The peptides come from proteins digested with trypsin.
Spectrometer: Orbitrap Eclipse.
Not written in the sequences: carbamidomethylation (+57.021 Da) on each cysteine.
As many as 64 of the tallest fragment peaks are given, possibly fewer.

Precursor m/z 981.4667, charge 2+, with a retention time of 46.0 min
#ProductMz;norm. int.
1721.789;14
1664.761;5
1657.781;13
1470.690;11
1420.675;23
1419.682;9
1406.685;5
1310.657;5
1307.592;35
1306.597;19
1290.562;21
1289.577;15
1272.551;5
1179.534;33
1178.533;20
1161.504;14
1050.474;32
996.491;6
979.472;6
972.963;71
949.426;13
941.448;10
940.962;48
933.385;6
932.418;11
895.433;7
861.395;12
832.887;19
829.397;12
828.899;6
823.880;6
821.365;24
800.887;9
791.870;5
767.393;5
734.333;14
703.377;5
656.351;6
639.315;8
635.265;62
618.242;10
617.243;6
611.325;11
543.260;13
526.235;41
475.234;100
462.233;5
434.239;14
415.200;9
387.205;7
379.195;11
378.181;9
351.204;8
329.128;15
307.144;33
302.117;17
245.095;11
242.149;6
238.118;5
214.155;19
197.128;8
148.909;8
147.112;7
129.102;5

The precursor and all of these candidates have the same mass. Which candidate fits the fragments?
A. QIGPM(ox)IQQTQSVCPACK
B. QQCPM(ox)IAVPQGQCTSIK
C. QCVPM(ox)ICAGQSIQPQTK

Candidate A: QIGPM(ox)IQQTQSVCPACK. b and y ions matched: 15 for A, 1 for B and 2 for C.

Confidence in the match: firm, 99%
Labelled peaks:
| m/z | ion |
|---|---|
| 129.10 | y1-18 |
| 147.11 | y1 |
| 214.16 | a2 |
| 242.15 | b2 |
| 245.10 | int PM(ox) |
| 302.12 | int GPM(ox) |
| 307.14 | y2 |
| 329.13 | int CPA |
| 378.18 | y3 |
| 379.20 | b4-17 |
| 415.20 | int IGPM(ox) |
| 475.23 | y4 |
| 526.24 | b5-17 |
| 543.26 | b5 |
| 618.24 | y5-17 |
| 635.27 | y5 |
| 639.32 | b6-17 |
| 656.35 | b6 |
| 734.33 | y6 |
| 821.37 | y7 |
| 823.88 | y14-17(2+) |
| 895.43 | b8-17 |
| 949.43 | y8 |
| 972.96 | precursor-17(2+) |
| 996.49 | b9-17 |
| 1050.47 | y9 |
| 1161.50 | y10-17 |
| 1178.53 | y10 |
| 1306.60 | y11 |
| 1419.68 | y12 |